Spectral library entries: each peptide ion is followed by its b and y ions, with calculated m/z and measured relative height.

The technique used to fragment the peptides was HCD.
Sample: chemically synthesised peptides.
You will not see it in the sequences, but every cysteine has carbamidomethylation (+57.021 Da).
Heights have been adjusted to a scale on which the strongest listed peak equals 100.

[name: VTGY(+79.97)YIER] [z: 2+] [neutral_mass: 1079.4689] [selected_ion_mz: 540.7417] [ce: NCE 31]
peak,mz,Relative,ion
1,880.360,100,y6
2,981.408,42,y7
3,491.208,36,y7^2
4,201.123,19,b2
5,580.309,17,y4
6,823.339,15,y5
7,175.119,13,y1
8,304.162,10,y2
9,440.684,10,y6^2
10,417.246,7,y3
11,501.174,2,b4

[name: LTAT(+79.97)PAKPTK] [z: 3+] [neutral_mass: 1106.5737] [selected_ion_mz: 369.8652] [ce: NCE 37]
peak,mz,Relative,ion
1,345.213,100,y3
2,641.398,44,y6
3,147.113,39,y1
4,248.160,23,y2
5,473.308,22,y4
6,544.345,20,y5
7,321.203,19,y6^2
8,215.139,4,b2

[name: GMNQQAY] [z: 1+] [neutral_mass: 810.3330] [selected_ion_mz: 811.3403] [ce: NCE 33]
peak,mz,Relative,ion
1,431.171,100,b4
2,303.112,75,b3
3,189.069,53,b2
4,182.081,47,y1
5,559.229,42,b5
6,253.118,27,y2
7,381.177,22,y3
8,630.266,16,b6

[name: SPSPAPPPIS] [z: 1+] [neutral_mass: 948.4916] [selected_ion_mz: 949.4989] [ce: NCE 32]
peak,mz,Relative,ion
1,510.292,100,y5
2,413.239,49,y4
3,316.187,10,y3
4,440.214,6,b5
5,185.092,4,b2
6,537.267,4,b6
7,272.124,3,b3
8,369.177,3,b4
9,678.382,2,y7
10,634.320,1,b7
11,844.456,1,b9

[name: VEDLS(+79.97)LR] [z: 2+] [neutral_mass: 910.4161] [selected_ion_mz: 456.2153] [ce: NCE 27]
peak,mz,Relative,ion
1,229.118,100,b2
2,683.312,94,y5
3,812.355,54,y6
4,288.203,43,y2
5,175.119,27,y1
6,344.145,21,b3
7,455.201,17,y3
8,568.285,13,y4

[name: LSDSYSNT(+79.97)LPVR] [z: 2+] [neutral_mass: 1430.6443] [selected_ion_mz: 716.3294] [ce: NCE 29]
peak,mz,Relative,ion
1,371.240,100,y3
2,866.413,61,y7
3,201.123,26,b2
4,484.324,24,y4
5,1029.476,24,y8
6,1231.535,22,y10
7,1116.509,20,y9
8,175.119,17,y1
9,1318.568,15,y11
10,316.150,13,b3
11,403.182,13,b4
12,779.381,9,y6
13,515.242,6,y8^2
14,566.246,4,b5
15,274.187,3,y2
16,433.710,3,y7^2
17,665.338,3,y5

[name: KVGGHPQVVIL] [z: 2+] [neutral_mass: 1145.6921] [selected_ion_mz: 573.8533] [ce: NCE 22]
peak,mz,Relative,ion
1,508.306,100,b10^2
2,451.764,57,b9^2
3,902.521,22,b9
4,245.186,17,y2
5,402.230,9,b8^2
6,479.272,7,b5
7,668.434,5,y6
8,803.452,5,b8
9,344.254,3,y3
10,919.536,3,y9
11,132.102,2,y1
12,704.384,2,b7
13,1015.605,2,b10
14,1018.604,2,y10

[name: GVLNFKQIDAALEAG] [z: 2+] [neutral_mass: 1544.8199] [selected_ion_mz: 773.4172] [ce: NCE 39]
peak,mz,Relative,ion
1,157.097,100,b2
2,787.446,83,b7
3,270.181,80,b3
4,147.076,73,y2
5,1157.631,73,b11
6,531.293,67,b5
7,508.282,56,b9^2
8,1015.542,55,y10
9,1086.594,47,b10
10,384.224,44,b4
11,659.388,33,b6
12,900.530,30,b8
13,543.801,27,b10^2
14,276.119,19,y3
15,394.227,6,b7^2
16,579.319,6,b11^2
17,1270.715,5,b12